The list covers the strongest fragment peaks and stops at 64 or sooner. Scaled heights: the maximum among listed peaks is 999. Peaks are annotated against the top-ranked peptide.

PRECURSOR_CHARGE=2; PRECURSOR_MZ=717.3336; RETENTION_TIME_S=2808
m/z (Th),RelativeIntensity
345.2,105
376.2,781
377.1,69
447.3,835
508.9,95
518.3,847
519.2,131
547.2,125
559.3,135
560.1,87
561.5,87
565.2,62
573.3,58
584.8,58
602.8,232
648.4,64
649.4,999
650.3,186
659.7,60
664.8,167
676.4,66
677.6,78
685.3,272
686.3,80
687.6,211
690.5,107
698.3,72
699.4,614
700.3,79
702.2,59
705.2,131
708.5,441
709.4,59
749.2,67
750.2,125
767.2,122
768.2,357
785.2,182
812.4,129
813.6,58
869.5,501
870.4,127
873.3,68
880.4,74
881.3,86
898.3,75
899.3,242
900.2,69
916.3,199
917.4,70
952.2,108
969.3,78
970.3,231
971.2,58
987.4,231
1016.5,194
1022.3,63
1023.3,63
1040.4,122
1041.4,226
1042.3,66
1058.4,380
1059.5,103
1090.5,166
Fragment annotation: 649.4: y4+; 518.3: y3+; 447.3: y2+; 376.2: y1+; 869.5: y6+; 708.5: parent-H2O++; 1058.4: b10+; 768.2: b7-NH3+; 899.3: b8-NH3+; 602.8: y9++; 970.3: b9-NH3+; 987.4: b9+; 1041.4: b10-NH3+; 916.3: b8+; 1016.5: y7+; 650.3: y4+ isotope; 785.2: b7+; 559.3: y8++; 519.2: y3+ isotope; 812.4: y5+; 870.4: y6+ isotope; 547.2: b5-H2O+; 1040.4: b10-H2O+; 767.2: b7-H2O+; 1059.5: b10+ isotope; 508.9: y7++; 969.3: b9-H2O+; 898.3: b8-H2O+; 917.4: b8+ isotope; 377.1: y1+ isotope; 900.2: b8-NH3+ isotope; 1042.3: b10-NH3+ isotope; 565.2: b5+; 659.7: y10++; 971.2: b9-NH3+ isotope; 813.6: y5+ isotope
Peptide call: DNSTM[Oxidation]GYMAAK[TMT6plex], firm, 99%
Mods: oxidation on M5 and a TMT 6/10/11-plex tag on K11
Formula: C56[13C]4H97N14[15N]O21S2
Monoisotopic mass: 1432.6529 Da
Error: -0.2 ppm
From protein: Heat shock protein HSP 90-alpha (HSP90AA1, P07900)
Position in protein: 621-631
Precursor neutral mass: 1432.653 Da
Residues whose order the peaks leave open: none

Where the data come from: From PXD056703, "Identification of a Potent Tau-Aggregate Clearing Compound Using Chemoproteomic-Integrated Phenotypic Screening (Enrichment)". Sample source (organism): Homo sapiens. The sample: strain: SH-SY5Y; material: cell lysate; extract: streptavidin enrichment of probe-labelled proteins. Proteolysis was carried out with trypsin. For these measurements the instrument was Orbitrap Fusion Lumos and fragmentation was done by CID. Expect fragment mass errors of up to 0.5 m/z.